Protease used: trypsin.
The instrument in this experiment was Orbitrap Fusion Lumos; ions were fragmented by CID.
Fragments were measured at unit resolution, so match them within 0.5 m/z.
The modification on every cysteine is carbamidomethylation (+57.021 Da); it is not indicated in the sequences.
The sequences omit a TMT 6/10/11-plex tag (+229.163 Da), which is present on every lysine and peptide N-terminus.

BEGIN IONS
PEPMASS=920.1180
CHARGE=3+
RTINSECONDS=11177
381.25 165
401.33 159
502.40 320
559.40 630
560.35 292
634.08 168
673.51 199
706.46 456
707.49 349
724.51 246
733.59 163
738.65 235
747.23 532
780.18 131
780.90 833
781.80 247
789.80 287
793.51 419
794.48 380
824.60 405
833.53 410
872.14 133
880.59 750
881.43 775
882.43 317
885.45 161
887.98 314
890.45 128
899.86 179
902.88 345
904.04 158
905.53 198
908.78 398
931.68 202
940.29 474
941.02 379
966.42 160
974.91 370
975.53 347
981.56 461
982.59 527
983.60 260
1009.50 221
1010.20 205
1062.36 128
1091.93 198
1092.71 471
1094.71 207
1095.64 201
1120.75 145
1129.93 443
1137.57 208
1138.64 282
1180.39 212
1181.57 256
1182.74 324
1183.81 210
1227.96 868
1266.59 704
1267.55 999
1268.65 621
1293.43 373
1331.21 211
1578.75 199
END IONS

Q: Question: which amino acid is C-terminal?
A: Residue: arginine (R).

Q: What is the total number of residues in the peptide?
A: The peptide is 23 residues long.

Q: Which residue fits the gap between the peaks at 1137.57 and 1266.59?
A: The residue matching the gap of 129.02 is glutamate (E), residue mass 129.04.

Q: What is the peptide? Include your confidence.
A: SCSQNDSEEPTLSLTSSFGTILR
Confidence: near certain, 99%

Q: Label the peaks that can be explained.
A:
* 401.33 = y3
* 502.40 = y4
* 559.40 = y5
* 560.35 = y5+i
* 706.46 = y6
* 747.23 = y14(2+)
* 789.80 = b12(2+)
* 793.51 = y7
* 880.59 = y8
* 940.29 = b15(2+)
* 981.56 = y9
* 1094.71 = y10
* 1137.57 = b8
* 1181.57 = y11
* 1266.59 = b9

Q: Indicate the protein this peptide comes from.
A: Breast cancer type 2 susceptibility protein (BRCA2, P51587), residues 646 to 668.